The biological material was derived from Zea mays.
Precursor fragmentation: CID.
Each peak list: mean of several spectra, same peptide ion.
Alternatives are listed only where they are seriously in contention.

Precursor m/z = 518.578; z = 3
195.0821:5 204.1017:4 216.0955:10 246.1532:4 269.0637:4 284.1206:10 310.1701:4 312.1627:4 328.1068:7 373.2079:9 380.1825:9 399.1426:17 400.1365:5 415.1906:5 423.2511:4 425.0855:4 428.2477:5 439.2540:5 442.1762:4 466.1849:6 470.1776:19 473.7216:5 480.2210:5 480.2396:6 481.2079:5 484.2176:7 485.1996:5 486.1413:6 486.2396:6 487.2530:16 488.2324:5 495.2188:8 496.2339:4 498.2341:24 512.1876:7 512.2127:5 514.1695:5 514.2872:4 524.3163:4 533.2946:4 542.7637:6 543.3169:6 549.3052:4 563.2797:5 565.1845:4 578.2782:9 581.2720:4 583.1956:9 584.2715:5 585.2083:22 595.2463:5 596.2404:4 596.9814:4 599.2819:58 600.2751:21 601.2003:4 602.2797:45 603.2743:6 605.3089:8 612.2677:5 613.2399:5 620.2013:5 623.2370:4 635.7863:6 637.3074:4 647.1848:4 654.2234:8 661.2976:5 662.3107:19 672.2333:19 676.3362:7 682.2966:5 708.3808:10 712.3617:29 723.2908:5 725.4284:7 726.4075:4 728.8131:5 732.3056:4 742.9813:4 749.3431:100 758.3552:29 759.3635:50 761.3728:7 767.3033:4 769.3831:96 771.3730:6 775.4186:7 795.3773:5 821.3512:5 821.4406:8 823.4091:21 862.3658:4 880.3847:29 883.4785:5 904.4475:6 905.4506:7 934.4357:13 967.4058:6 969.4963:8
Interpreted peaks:
284.1206  b3
399.1426  b4
470.1776  b5
480.2210  y4-H2O
481.2079  y4-NH3
498.2341  y4
542.7637  y10++
578.2782  y11++
581.2720  y5-H2O
585.2083  b6
599.2819  y5
600.2751  y5 M+1
635.7863  y12++
654.2234  b7-H2O
672.2333  b7
712.3617  y6
728.8131  y14++
767.3033  b8-H2O
769.3831  y7
969.4963  y9
Call: PGEDADSLGLTGHER
Estimated confidence: near certain, 99%
Elemental formula: C63H100N20O26
Theoretical neutral mass: 1552.7118 Da
Intensity explained: 35%
Backbone bonds with an ion: 10 of 14
Order not fixed by the main ion series: G2-E3, G12-R15